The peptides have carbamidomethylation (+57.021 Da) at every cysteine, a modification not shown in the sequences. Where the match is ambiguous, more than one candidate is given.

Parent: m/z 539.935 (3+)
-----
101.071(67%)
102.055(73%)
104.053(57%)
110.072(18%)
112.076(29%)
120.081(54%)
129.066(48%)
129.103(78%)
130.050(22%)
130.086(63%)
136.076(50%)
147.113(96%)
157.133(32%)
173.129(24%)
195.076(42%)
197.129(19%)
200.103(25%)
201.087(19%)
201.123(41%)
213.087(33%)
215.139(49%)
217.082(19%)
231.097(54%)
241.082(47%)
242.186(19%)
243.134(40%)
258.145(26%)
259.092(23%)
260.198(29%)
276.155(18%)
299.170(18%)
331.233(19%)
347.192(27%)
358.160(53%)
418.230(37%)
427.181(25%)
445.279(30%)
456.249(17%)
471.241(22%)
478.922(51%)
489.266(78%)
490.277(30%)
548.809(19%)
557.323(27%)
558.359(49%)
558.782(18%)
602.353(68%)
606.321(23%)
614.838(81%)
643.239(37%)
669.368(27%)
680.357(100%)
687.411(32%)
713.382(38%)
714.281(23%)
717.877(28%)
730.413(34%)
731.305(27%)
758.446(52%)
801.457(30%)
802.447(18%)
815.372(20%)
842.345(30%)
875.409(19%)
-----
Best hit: EEMDRAQAELNALK 99%
Modifications: none
Chemical formula: C66H112N20O25S
Monoisotopic mass: 1616.7828 Da
Explained intensity: 47%
Backbone bonds with an ion: 10 of 13
Source protein: Tumor susceptibility gene 101 protein (TSG101, Q99816)
Location: 244-257
Organism: Homo sapiens
Observed mass: 1616.783 Da
Residues whose order the peaks leave open: R5-Q7
Fragment ions:
101.071 → imm. Q
102.055 → a1
104.053 → imm. M
129.103 → y1-18
130.086 → y1-17
147.113 → y1
231.097 → a2
241.082 → b2-18
242.186 → y2-18
259.092 → b2
260.198 → y2
299.170 → int. LNA
331.233 → y3
445.279 → y4
548.809 → y10-17^2
557.323 → y10^2
558.359 → y5
606.321 → y11-17^2
614.838 → y11^2
643.239 → b5-18
680.357 → y12^2
687.411 → y6
714.281 → b6-18
758.446 → y7
842.345 → b7-18

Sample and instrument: The biological source of the sample is Homo sapiens. The sample: material: colorectal tissue, microdissected cells (FFPE); clinical group: cancer. The sample was digested using trypsin. Fragmentation | HCD.